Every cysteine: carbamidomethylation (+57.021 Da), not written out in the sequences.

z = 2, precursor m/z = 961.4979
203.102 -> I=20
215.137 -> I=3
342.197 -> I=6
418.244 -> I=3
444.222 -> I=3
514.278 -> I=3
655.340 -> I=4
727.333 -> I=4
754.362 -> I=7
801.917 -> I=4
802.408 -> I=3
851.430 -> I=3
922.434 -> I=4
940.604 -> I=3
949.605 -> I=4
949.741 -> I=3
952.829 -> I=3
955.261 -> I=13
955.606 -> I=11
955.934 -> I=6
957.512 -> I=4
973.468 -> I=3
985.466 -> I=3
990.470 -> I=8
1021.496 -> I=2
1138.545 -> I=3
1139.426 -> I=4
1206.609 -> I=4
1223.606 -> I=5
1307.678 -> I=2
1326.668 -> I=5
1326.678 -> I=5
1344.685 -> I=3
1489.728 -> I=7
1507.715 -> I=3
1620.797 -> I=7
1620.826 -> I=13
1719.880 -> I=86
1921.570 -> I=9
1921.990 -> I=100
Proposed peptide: ELVATGKPEAFGGSYLVPS (0.75); else something unlisted (0.25)
Peak labels:
- 1719.880: b17
- 203.102: y2
- 1620.826: b16
- 1489.728: b15-H2O
- 754.362: b15(2+)
- 342.197: b3
- 1326.668: b14-H2O
- 1223.606: y12
- 801.917: b16-H2O(2+)
- 1507.715: b15
- 802.408: b16-NH3(2+)
- 215.137: a2
- 851.430: b17-H2O(2+)
- 1344.685: b14
- 514.278: b5

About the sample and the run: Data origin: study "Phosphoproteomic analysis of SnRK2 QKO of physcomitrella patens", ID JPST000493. The study looks for phosphoproteins that act downstream of SnRK2 protein kinases in abscisic acid (ABA) signalling in the moss Physcomitrella patens. Phosphoproteomes of a SnRK2 quadruple knockout mutant were measured by label-free LC-MS/MS, presumably alongside wild type. Experimental condition: organism: Physcomitrella patens. The digesting enzyme was trypsin. Instrument | TripleTOF 5600.